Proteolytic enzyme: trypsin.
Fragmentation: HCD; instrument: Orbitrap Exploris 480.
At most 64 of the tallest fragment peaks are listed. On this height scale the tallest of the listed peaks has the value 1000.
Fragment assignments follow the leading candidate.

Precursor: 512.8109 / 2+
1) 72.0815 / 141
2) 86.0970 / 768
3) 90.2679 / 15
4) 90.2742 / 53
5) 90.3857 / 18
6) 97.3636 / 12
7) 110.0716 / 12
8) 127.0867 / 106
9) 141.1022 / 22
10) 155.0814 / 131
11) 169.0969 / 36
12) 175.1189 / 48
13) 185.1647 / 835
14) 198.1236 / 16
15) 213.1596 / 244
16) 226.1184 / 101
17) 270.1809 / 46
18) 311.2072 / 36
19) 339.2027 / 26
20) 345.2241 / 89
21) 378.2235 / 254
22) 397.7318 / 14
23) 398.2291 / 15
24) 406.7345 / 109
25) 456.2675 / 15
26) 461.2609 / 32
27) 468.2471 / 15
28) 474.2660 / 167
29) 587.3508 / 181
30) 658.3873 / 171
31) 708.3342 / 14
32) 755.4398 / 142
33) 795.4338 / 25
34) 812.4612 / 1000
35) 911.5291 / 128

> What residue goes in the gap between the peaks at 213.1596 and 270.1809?
Gap of 57.0213 observed, consistent with residue mass 57.0215 for glycine (G).

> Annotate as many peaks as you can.
72.0815: Imm-V, 86.0970: Imm-L/I, 127.0867: internal GP-CO, 141.1022: internal PA-CO, 155.0814: internal GP, 169.0969: internal PA, 175.1189: y1, 185.1647: a2, 213.1596: b2, 226.1184: internal GPA, 270.1809: b3, 339.2027: internal GPAL, 345.2241: y3, 378.2235: y7²⁺, 397.7318: y8-H2O²⁺, 406.7345: y8²⁺, 456.2675: y9²⁺, 474.2660: y4, 587.3508: y5, 658.3873: y6, 755.4398: y7, 795.4338: y8-NH3, 812.4612: y8, 911.5291: y9

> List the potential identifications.
1) IVGPALEAVR (99%)